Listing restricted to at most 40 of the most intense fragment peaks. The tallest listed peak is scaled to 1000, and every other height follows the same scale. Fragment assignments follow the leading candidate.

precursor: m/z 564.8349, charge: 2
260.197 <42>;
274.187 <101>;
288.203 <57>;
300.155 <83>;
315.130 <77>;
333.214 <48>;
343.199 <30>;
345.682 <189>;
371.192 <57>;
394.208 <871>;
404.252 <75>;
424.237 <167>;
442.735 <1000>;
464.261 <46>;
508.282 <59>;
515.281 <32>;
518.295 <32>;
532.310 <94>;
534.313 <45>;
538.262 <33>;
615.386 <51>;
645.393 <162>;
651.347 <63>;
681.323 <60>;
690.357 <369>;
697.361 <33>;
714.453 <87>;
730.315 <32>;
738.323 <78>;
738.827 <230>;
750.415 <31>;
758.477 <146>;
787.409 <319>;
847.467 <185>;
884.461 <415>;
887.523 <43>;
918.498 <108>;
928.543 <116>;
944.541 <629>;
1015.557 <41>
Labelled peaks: y3 +SVK 333.214; y4 +A 404.252; y5 +Q 532.310; y6 +I 645.393; y7 +L 758.477; y8 +E 887.523; y9 +G 944.541; b4 371.192; y5-NH3 515.281; y9-NH3^2 464.261; a4 343.199; internal IGE 300.155
Shortlist: {"AIGELIQASVK": "very high"}
Modified residues: none; Chemical formula: C50H89N13O16; Precursor error: +0.2 ppm; Intensity explained: 23%; Backbone bonds with an ion: 7 of 10; Protein: Deoxyguanosinetriphosphate triphosphohydrolase (MXAN_5163, Q1D207); Residues: 311-321; Organism: Myxococcus xanthus; Precursor neutral mass: 1127.655 Da; Stretches of unproven order: A1-I2, S9-K11

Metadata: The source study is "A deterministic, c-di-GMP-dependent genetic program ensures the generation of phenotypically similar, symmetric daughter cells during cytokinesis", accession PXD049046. The sample originates from Myxococcus xanthus. Sample conditions: material: cells; treatment: biotin 100 µM and cephalexin 35 µg/ml; time: 4 h; medium: 1% CTT liquid medium; extract: streptavidin enrichment of biotinylated proteins, on-bead tryptic digest. The peptides come from proteins digested with trypsin. Instrument and fragmentation method: Orbitrap Exploris 480, HCD.